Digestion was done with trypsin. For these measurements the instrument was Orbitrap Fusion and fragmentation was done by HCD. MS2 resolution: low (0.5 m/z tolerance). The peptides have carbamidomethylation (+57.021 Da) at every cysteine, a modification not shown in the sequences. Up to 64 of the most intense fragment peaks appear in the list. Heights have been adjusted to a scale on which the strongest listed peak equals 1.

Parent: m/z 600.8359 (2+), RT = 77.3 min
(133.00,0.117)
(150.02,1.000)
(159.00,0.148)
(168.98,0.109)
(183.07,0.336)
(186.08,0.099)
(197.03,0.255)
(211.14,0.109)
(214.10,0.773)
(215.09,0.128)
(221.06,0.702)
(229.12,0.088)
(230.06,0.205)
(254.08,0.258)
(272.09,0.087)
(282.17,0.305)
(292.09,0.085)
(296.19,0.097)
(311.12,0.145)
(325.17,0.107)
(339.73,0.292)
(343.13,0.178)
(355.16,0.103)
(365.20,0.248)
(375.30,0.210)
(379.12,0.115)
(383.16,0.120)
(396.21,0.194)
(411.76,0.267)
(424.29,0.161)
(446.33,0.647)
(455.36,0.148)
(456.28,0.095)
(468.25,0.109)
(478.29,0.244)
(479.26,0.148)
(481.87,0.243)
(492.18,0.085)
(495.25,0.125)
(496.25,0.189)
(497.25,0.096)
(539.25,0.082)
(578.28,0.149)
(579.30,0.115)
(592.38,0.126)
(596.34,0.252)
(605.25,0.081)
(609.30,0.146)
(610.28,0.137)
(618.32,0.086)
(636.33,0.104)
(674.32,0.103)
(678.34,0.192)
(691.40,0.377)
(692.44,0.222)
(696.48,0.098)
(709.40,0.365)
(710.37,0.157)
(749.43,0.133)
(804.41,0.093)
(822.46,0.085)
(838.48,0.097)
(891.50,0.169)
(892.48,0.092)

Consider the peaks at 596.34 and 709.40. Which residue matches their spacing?
Gap: 113.06 | Match: leucine or isoleucine (L/I) | Residue mass: 113.08

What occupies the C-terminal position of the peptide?
M, that is, methionine.

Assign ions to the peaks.
mz,ion
150.02,y1 +M
221.06,y2 +A
292.09,y3 +A
379.12,y4 +S
492.18,y5 +L
605.25,y6 +I
214.10,b2 +VN
311.12,b3 +P
424.29,b4 +I
495.25,b5 +A
596.34,b6 +T
709.40,b7 +I
822.46,b8 +L
197.03,b2-NH3
478.29,b5-NH3
578.28,b6-H2O
691.40,b7-H2O
891.50,b9-H2O
186.08,a2
396.21,a4
692.44,b7-H2O isotope
710.37,b7 isotope

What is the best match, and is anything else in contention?
VNPIATILSAAM
Est. probability: 99%